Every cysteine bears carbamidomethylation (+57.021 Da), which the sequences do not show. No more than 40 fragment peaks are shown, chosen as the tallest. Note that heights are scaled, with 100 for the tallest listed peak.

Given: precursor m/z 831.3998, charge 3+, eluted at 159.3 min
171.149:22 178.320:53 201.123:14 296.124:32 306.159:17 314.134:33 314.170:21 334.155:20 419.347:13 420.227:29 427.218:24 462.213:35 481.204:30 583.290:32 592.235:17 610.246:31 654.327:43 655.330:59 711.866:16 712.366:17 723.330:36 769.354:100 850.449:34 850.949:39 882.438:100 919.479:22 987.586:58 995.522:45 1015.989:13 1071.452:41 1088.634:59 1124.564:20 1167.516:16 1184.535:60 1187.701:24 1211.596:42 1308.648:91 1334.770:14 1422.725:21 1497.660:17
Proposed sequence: WFQPGPNDELPSEILDAYCLK
Reliability: very strong, 99%
Calculated monoisotopic mass: 2491.1730 Da | Precursor error: +1.8 ppm | Explained intensity: 66% | Backbone bonds with an ion: 12 of 20 | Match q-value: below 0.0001
Matched peaks: PSE-H2O internal at 296.124 | a2 at 306.159 | PSE internal at 314.134 | b2 at 334.155 | y3 at 420.227 | ELPS internal at 427.218 | b3 at 462.213 | PGPND internal at 481.204 | y4 at 583.290 | PGPNDE internal at 610.246 | y5 at 654.327 | PSEILD internal at 655.330 | y6 at 769.354 | y7 at 882.438 | y8 at 995.522 | y18 2+ at 1015.989 | b9 at 1071.452 | y9 at 1124.564 | b10-NH3 at 1167.516 | b10 at 1184.535 | y10 at 1211.596 | y11 at 1308.648 | b13 at 1497.660

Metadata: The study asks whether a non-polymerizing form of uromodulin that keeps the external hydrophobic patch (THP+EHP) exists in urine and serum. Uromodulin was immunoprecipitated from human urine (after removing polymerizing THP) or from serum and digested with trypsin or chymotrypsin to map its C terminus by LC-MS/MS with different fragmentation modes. Experimental condition: organism: Homo sapiens; method: Orbitrap Fusion Lumos, trypsin digest, EThcD. Digest: trypsin. The fragmentation method was HCD.